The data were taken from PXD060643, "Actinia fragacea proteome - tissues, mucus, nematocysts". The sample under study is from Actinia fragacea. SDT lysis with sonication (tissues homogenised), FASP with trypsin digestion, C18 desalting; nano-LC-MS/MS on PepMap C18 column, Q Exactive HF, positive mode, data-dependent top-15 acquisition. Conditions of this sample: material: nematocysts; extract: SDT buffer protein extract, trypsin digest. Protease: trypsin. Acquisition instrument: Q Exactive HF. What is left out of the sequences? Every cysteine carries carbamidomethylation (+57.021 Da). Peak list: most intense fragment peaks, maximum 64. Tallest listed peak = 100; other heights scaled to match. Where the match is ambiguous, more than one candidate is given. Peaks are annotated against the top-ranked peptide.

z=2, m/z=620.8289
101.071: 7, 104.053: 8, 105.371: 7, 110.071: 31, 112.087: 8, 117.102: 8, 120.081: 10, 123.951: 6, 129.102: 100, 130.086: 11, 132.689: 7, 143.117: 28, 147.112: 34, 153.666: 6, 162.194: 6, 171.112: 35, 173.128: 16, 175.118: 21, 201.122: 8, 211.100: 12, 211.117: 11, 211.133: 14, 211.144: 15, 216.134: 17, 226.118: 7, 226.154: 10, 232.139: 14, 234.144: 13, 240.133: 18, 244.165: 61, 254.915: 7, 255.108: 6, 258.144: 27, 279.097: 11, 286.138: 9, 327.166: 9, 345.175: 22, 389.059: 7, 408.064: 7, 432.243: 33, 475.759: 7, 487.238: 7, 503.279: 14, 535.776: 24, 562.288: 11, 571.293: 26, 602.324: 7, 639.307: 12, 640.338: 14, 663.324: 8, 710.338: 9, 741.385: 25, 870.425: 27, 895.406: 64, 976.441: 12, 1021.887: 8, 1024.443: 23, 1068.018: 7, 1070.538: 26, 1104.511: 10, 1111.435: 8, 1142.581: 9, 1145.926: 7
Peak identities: 147.112 -> y1, 234.144 -> y2, 432.243 -> y4, 503.279 -> y5, 640.338 -> y6, 741.385 -> y7, 870.425 -> y8, 1070.538 -> y10, 535.776 -> y10^2, 571.293 -> y11^2, 171.112 -> b2, 258.144 -> b3, 129.102 -> y1-H2O, 130.086 -> y1-NH3, 216.134 -> y2-H2O, 562.288 -> y11-H2O^2, 240.133 -> b3-H2O, 143.117 -> a2, 286.138 -> int(PTS), 110.071 -> immonium H
Best hit: VASLETHAPTSK
Est. probability: 99%
Formula: C53H89N15O19 | Matched intensity: 50% | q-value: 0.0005 | Measured neutral mass: 1239.643 Da | Residues the ladder does not order: P9-T10